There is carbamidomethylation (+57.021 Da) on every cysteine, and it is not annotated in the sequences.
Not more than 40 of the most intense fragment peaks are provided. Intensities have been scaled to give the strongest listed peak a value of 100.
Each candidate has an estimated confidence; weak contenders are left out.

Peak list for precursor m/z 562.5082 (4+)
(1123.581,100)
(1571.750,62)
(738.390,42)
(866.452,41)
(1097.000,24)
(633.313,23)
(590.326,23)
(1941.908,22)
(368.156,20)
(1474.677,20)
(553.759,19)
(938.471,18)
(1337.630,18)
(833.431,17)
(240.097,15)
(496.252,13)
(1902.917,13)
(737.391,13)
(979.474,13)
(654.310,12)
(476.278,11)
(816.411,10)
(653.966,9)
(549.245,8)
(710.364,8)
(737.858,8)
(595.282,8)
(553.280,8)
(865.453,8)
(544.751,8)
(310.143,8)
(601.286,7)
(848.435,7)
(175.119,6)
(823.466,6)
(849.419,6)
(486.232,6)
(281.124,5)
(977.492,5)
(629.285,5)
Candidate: EGTGTETPHSGCTVSLHYTGR
Probability: 0.90
PTMs: only the fixed ones; Calculated mass: 2246.0022 Da; Precursor mass error: +0.7 ppm; Matched intensity: 32%; Bonds covered: 9 of 20; Taxon: Drosophila melanogaster; Measured neutral mass: 2246.004 Da
Annotation: 175.12 is y1, 496.25 is y4, 633.31 is y5, 833.43 is y7, 1337.63 is y12, 1474.68 is y13, 737.86 is y13^2, 1571.75 is y14, 601.29 is y16^3, 653.97 is y18^3, 816.41 is y7-NH3, 1941.91 is y18-H2O

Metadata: Material from Drosophila melanogaster was analysed. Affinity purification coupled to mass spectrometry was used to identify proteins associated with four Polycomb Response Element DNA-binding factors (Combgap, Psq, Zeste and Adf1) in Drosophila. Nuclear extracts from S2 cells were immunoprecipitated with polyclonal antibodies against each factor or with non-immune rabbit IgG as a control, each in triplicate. Conditions of this sample: strain: S2 cells; material: nuclear extract; extract: immunoprecipitation eluate. The protease here was trypsin. Mass spectrometer used: Orbitrap Fusion Lumos.